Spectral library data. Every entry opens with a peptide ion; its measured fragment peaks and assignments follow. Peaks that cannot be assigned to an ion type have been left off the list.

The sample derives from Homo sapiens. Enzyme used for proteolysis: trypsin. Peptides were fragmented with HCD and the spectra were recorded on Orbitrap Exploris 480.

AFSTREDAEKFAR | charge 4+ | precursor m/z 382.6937
[120.081,999] "imm F",
[175.119,310] "y(1)+",
[191.118,224] "a(2)+",
[246.155,68] "y(2)+",
[361.203,63] "y(6)++",
[393.225,300] "y(3)+",
[437.216,234] "y(11)+++",
[486.245,72] "y(12)+++",
[521.318,173] "y(4)+",
[650.359,63] "y(5)+",
[655.328,209] "y(11)++"
Match confidence: 0.99

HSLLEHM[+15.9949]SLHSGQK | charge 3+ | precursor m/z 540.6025
[129.102,999] "y(1)-H2O+",
[130.086,327] "y(1)-NH3+",
[147.112,401] "y(1)+",
[197.103,132] "a(2)+",
[225.097,491] "b(2)+",
[359.188,257] "b(6)++",
[419.225,219] "y(4)+",
[556.279,161] "y(5)+",
[580.308,411] "b(5)+",
[756.394,215] "y(7)+",
[839.434,253] "y(8)-CH4SO+"
Match confidence: 0.99

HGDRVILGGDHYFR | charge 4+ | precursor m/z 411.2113
[120.081,331] "imm F",
[136.076,745] "imm Y",
[158.092,121] "y(1)-NH3+",
[175.119,631] "y(1)+",
[233.611,140] "b(4)++",
[283.146,170] "b(5)++",
[305.161,125] "y(2)-NH3+",
[311.657,363] "y(4)++",
[322.187,561] "y(2)+",
[339.687,203] "b(6)++",
[396.229,160] "b(7)++",
[406.707,201] "precursor-H2O++++",
[406.959,251] "precursor-NH3++++",
[426.191,221] "y(7)++",
[482.736,113] "y(8)++",
[485.250,999] "y(3)+",
[502.259,402] "y(13)+++",
[510.763,853] "b(10)++",
[548.256,117] "b(5)-NH3+",
[622.304,141] "y(4)+",
[678.367,113] "b(6)+",
[851.374,147] "y(7)+",
[1020.516,126] "b(10)+"
Match confidence: 0.99

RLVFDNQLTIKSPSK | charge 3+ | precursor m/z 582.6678
[120.081,439] "imm F",
[129.102,999] "y(1)-H2O+",
[130.086,219] "y(1)-NH3+",
[147.113,309] "y(1)+",
[331.198,255] "y(3)+",
[369.261,338] "b(3)+",
[373.204,118] "b(6)++",
[418.230,290] "y(4)+",
[516.332,228] "b(4)+",
[546.326,175] "y(5)+",
[631.357,427] "b(5)+",
[659.411,170] "y(6)+",
[745.399,343] "b(6)+",
[760.461,452] "y(7)+",
[873.451,368] "b(7)+"
Match confidence: 0.99